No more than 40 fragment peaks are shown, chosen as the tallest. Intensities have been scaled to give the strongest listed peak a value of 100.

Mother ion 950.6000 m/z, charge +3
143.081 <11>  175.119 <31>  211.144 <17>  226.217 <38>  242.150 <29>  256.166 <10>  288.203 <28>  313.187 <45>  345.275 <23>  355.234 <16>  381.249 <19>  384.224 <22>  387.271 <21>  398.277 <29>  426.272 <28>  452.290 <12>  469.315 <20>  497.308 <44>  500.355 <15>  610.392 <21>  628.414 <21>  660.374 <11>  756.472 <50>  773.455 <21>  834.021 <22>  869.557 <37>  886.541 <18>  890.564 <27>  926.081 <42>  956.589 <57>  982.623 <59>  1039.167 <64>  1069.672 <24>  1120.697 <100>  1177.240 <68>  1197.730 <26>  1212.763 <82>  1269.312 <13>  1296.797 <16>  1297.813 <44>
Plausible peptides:
1. AALGLALYLIALRTLVQLSLQQLVLR (prob. 99%)
Mods: none; Formula: C133H233N35O33; Monoisotopic mass: 2848.7630 Da; Matched intensity: 88%; Backbone bonds with an ion: 22 of 25; Measured neutral mass: 2848.778 Da
Labelled peaks:
b2: 143.081
y1: 175.119
int(QL): 242.150
b3: 256.166
y2: 288.203
b4: 313.187
int(ALGL): 355.234
y3: 387.271
a5: 398.277
b5: 426.272
a6: 469.315
b6: 497.308
y4: 500.355
b7: 610.392
y5: 628.414
y6: 756.472
b8: 773.455
y14^2: 834.021
y7: 869.557
b9: 886.541
y15^2: 890.564
y16^2: 926.081
y8: 956.589
y17^2: 982.623
y18^2: 1039.167
y9: 1069.672
y19^2: 1120.697
y20^2: 1177.240
y10: 1197.730
y21^2: 1212.763
y11: 1296.797
y23^2: 1297.813

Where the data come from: Origin (species): Homo sapiens. The sample: material: cell line; strain: SNU119. The proteins underwent trypsin digestion. Fragmentation was carried out by HCD.